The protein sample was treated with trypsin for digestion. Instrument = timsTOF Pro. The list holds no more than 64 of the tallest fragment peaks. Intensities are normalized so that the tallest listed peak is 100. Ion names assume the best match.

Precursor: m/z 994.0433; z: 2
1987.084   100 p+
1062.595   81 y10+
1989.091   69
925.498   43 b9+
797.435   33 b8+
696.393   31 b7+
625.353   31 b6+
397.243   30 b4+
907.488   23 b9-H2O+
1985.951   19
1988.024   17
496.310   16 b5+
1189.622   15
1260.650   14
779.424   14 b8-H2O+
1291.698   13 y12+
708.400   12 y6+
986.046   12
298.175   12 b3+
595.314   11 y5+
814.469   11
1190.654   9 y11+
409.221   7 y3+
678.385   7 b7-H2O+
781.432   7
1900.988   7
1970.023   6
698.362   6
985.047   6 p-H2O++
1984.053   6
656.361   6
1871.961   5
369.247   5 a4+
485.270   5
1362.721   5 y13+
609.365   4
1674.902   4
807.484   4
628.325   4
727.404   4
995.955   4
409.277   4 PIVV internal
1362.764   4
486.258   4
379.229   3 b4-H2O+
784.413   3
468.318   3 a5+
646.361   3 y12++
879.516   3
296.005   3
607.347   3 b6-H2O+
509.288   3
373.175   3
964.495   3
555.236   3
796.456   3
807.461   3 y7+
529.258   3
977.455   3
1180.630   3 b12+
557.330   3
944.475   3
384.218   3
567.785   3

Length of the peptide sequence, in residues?
Residues: 19.

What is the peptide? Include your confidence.
SPIVVEATQPSAVLSVAYR [high]

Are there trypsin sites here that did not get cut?
It has none.

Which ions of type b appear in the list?
b3, b4, b5, b6, b7, b8, b9 and b12.

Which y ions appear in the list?
y3, y5, y6, y7, y10, y11, y12 and y13.

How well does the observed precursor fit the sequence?
That is an error of -3.3 ppm, since the calculated m/z is 994.0466.